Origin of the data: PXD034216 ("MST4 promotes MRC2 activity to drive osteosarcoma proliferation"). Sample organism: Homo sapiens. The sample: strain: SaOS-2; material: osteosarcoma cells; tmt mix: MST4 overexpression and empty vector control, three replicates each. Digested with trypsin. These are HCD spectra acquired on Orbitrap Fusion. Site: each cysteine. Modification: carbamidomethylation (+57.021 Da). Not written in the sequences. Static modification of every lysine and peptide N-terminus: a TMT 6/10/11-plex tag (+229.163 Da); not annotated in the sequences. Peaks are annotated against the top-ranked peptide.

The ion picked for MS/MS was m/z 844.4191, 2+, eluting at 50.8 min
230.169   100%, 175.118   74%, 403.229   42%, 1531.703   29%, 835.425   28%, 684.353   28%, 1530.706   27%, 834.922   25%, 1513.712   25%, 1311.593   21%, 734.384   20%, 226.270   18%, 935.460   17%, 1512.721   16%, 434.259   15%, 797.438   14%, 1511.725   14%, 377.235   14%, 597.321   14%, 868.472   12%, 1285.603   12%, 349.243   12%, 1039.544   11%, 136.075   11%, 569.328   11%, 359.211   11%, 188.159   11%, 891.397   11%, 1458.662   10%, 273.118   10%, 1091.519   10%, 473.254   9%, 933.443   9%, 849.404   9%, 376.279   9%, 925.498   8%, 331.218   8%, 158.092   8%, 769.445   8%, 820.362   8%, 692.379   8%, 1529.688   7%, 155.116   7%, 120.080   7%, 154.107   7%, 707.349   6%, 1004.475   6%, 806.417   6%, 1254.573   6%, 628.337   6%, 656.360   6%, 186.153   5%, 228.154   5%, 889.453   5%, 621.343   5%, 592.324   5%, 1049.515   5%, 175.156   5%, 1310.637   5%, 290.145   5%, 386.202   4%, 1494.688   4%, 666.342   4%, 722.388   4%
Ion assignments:
ion	m/z
immonium F	120.08
immonium Y	136.08
y1-17	158.09
y1	175.12
tag ion	230.17
y2-17	273.12
y2	290.15
a1	349.24
b1	377.24
y3-17	386.20
y3	403.23
b2	434.26
a3	569.33
b3	597.32
a4	656.36
b4-18	666.34
b4	684.35
a5	769.45
b5	797.44
y7	820.36
b6	868.47
y8	891.40
b7	925.50
y9	1004.48
b8	1039.54
y10	1091.52
y11	1254.57
b10	1285.60
y12	1311.59
b12	1513.71
Assignment: FGYSIAGNMDLDR
Posterior probability: 99%
Molecular formula: C71[13C]4H115N18[15N]O23S; Calculated mass: 1686.8238 Da; Mass error: -0.1 ppm; Matched intensity: 58%; Protein match: Integrin alpha-6 (ITGA6, P23229); Protein's organism: Homo sapiens; Peptide ends: one end was not made by the enzyme; Order not shown by the fragments: M9-D10